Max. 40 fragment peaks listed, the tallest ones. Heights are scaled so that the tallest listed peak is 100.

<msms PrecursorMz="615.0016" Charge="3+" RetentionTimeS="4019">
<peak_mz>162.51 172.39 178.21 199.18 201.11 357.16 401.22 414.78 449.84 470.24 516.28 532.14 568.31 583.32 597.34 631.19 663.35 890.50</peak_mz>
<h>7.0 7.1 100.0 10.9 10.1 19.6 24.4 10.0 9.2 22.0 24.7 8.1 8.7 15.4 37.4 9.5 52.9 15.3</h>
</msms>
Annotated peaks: [(516.28, "y5"), (663.35, "y6"), (357.16, "b3"), (470.24, "b4"), (201.11, "a2")]
Peptide: PMQLIK[+114.0429]QNIFGPSQK 90%
Modifications: a diglycine remnant of ubiquitin on K6
Bonds covered: 4 of 14
Protein match: E3 ubiquitin-protein ligase RNF213 (RNF213, Q63HN8)
Protein positions: 3014-3028
Protein's organism: Homo sapiens
Peptide ends: one end was not made by the enzyme
Residues the ladder does not order: P1-Q3, I5-I9, G11-K15

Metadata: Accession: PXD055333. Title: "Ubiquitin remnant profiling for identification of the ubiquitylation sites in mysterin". Sampled organism(s): Homo sapiens. Recorded for this sample: strain: HEK293T; material: cells; genotype: mysterin RZ finger mutant (H4509A) overexpression; extract: K-ε-GG ubiquitin remnant peptide enrichment. The protease used was trypsin. Spectra were acquired by HCD fragmentation; the instrument was Orbitrap Fusion Lumos.